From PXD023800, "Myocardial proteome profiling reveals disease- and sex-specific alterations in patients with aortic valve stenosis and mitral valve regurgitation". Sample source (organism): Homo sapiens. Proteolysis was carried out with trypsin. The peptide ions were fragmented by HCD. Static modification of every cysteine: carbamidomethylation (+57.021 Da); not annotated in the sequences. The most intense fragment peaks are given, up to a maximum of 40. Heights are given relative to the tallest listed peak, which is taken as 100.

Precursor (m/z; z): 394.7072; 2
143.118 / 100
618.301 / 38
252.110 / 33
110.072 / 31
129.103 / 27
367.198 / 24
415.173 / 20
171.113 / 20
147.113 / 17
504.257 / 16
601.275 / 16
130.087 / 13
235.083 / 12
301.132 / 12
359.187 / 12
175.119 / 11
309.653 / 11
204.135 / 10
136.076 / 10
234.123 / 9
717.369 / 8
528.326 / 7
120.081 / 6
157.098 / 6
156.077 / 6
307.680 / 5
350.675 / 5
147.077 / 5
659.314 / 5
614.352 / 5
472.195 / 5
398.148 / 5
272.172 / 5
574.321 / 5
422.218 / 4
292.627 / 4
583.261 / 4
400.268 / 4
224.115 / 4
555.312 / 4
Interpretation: AVNHYGK (very high)
Modifications: none
Formula: C35H53N11O10
Mass error: +2.7 ppm
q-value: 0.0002
Protein: Titin (TTN, Q8WZ42)
Protein positions: 21475-21481
Observed mass: 787.400 Da
Cleavage: one end was not made by the enzyme
Peak labels: a2 (143.12), y5 (618.30), internal-NH (252.11), imm H (110.07), y1-H2O (129.10), y3 (367.20), internal-NHY (415.17), b2 (171.11), y1 (147.11), y4 (504.26), y5-NH3 (601.28), y1-NH3 (130.09), internal-HY (301.13), y6²⁺ (359.19), y5²⁺ (309.65), y2 (204.14), imm Y (136.08), y6 (717.37), y6-NH3²⁺ (350.68), internal-NHYG (472.20), b4 (422.22), internal-NH-CO (224.12)